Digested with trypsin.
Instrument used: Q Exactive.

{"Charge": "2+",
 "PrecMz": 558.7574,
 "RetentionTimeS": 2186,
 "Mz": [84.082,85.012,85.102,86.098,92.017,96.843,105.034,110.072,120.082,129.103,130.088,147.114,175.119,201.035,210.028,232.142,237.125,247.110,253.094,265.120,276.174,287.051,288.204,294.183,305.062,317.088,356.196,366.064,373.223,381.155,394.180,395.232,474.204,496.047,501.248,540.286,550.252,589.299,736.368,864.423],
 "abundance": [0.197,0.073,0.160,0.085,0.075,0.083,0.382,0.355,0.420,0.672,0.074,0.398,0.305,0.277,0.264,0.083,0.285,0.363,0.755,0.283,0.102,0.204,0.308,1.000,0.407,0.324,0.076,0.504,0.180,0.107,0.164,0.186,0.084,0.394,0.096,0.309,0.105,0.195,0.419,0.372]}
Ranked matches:
1) DHQFSEPTR: very strong, 99%
Chemical formula: C47H69N15O17 | Precursor error: +0.6 ppm | Cleavages seen: 7 of 8 | Neutral mass: 1115.500 Da
Matched peaks: 175.12 y1; 276.17 y2; 373.22 y3; 589.30 y5; 736.37 y6; 864.42 y7; 501.25 y8++; 253.09 b2; 381.16 b3; 356.20 y3-NH3; 550.25 precursor-NH3++; 110.07 imm H; 120.08 imm F